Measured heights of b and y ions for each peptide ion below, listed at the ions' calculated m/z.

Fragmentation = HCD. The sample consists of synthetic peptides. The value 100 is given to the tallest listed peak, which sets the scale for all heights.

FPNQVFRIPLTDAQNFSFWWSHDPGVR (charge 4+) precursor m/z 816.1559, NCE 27
m=175.119;h=12 [y1]
m=245.128;h=10 [b2]
m=340.677;h=7 [y6 2+]
m=359.171;h=6 [b3]
m=384.193;h=7 [y7 2+]
m=428.262;h=100 [y4]
m=445.238;h=5 [b7 2+]
m=477.233;h=6 [y8 2+]
m=487.230;h=4 [b4]
m=501.780;h=13 [b8 2+]
m=543.289;h=9 [y5]
m=570.273;h=10 [y9 2+]
m=586.298;h=9 [b5]
m=606.848;h=5 [b10 2+]
m=643.807;h=3 [y10 2+]
m=657.372;h=5 [b11 2+]
m=680.347;h=8 [y6]
m=687.323;h=6 [y11 2+]
m=714.885;h=6 [b12 2+]
m=754.024;h=4 [y19 3+]
m=760.857;h=4 [y12 2+]
m=767.379;h=24 [y7]
m=814.433;h=7 [b14 2+]
m=817.879;h=4 [y13 2+]
m=871.455;h=8 [b15 2+]
m=889.468;h=8 [b7]
m=892.775;h=8 [y22 3+]
m=917.426;h=7 [y15 2+]
m=925.798;h=6 [y23 3+]
m=944.989;h=5 [b16 2+]
m=945.454;h=17 [b23 3+]
m=953.459;h=15 [y8]
m=968.484;h=11 [y24 3+]
m=988.505;h=6 [b17 2+]
m=1002.552;h=9 [b8]
m=1006.498;h=12 [y25 3+]
m=1025.464;h=8 [y17 2+]
m=1130.532;h=8 [y19 2+]
m=1139.538;h=7 [y9]

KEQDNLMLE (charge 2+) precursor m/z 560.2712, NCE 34
m=148.060;h=100 [y1]
m=258.145;h=4 [b2]
m=261.145;h=78 [y2]
m=308.140;h=5 [b5 2+]
m=364.682;h=4 [b6 2+]
m=386.203;h=3 [b3]
m=392.185;h=3 [y3]
m=501.230;h=7 [b4]
m=615.273;h=18 [b5]
m=728.357;h=59 [b6]
m=859.398;h=47 [b7]
m=972.482;h=8 [b8]

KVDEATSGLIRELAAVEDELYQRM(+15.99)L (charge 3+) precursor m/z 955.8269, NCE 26
m=228.171;h=42 [b2]
m=279.137;h=21 [y2]
m=343.198;h=57 [b3]
m=435.238;h=26 [y3]
m=472.240;h=17 [b4]
m=543.277;h=33 [b5]
m=563.297;h=26 [y4]
m=644.325;h=16 [b6]
m=650.349;h=11 [b12 2+]
m=706.891;h=36 [b13 2+]
m=726.360;h=55 [y5]
m=727.353;h=28 [y12 2+]
m=731.357;h=10 [b7]
m=742.409;h=54 [b14 2+]
m=777.928;h=62 [b15 2+]
m=827.462;h=100 [b16 2+]
m=839.444;h=28 [y6]
m=891.983;h=26 [b17 2+]
m=901.463;h=10 [b9]
m=926.467;h=17 [y15 2+]
m=949.497;h=56 [b18 2+]
m=968.487;h=35 [y7]
m=1014.018;h=11 [b19 2+]
m=1068.062;h=20 [y18 2+]
m=1070.560;h=22 [b20 2+]
m=1083.514;h=23 [y8]
m=1111.578;h=21 [y19 2+]
m=1162.102;h=36 [y20 2+]
m=1197.620;h=22 [y21 2+]
m=1212.557;h=30 [y9]
m=1311.625;h=13 [y10]
m=1319.655;h=39 [y23 2+]
m=1369.189;h=18 [y24 2+]

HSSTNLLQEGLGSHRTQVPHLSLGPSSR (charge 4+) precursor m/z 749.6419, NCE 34
m=175.119;h=38 [y1]
m=225.098;h=58 [b2]
m=320.656;h=12 [b6 2+]
m=446.236;h=10 [y4]
m=460.253;h=6 [y13 3+]
m=477.262;h=11 [y9 2+]
m=503.257;h=49 [y5]
m=505.749;h=7 [b9 2+]
m=525.788;h=21 [y10 2+]
m=527.221;h=28 [b5]
m=619.312;h=8 [b12 2+]
m=640.305;h=54 [b6]
m=649.333;h=11 [b18 3+]
m=662.692;h=7 [y19 3+]
m=703.373;h=100 [y7]
m=705.707;h=9 [y20 3+]
m=727.370;h=19 [b20 3+]
m=753.389;h=21 [b7]
m=809.408;h=12 [b15 2+]
m=816.457;h=60 [y8]
m=836.456;h=12 [y15 2+]
m=879.972;h=10 [y16 2+]
m=908.482;h=36 [y17 2+]
m=923.961;h=13 [b17 2+]
m=924.490;h=26 [y26 3+]
m=953.500;h=25 [y27 3+]
m=953.516;h=25 [y9]
m=965.024;h=21 [y18 2+]
m=973.496;h=23 [b18 2+]
m=993.535;h=55 [y19 2+]
m=1050.569;h=37 [y10]
m=1058.056;h=32 [y20 2+]
m=1122.086;h=34 [y21 2+]
m=1178.628;h=28 [y22 2+]

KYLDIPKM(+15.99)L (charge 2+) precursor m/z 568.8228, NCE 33
m=132.102;h=2 [y1]
m=279.137;h=36 [y2]
m=292.166;h=13 [b2]
m=309.188;h=3 [y5 2+]
m=405.250;h=13 [b3]
m=407.232;h=8 [y3]
m=429.758;h=1 [b7 2+]
m=504.285;h=100 [y4]
m=520.277;h=20 [b4]
m=617.369;h=14 [y5]
m=633.361;h=48 [b5]
m=730.413;h=4 [b6]
m=732.396;h=9 [y6]
m=845.480;h=13 [y7]
m=858.508;h=20 [b7]
m=1008.543;h=9 [y8]

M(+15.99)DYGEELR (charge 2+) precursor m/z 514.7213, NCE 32
m=175.119;h=16 [y1]
m=263.070;h=37 [b2]
m=288.203;h=28 [y2]
m=383.690;h=3 [y6 2+]
m=417.246;h=19 [y3]
m=426.133;h=14 [b3]
m=483.154;h=1 [b4]
m=546.288;h=14 [y4]
m=603.310;h=100 [y5]
m=612.197;h=1 [b5]
m=741.240;h=1 [b6]
m=766.373;h=62 [y6]
m=881.400;h=25 [y7]

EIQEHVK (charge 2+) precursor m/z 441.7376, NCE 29
m=147.113;h=100 [y1]
m=246.181;h=23 [y2]
m=320.674;h=18 [y5 2+]
m=383.240;h=18 [y3]
m=512.283;h=32 [y4]
m=640.341;h=87 [y5]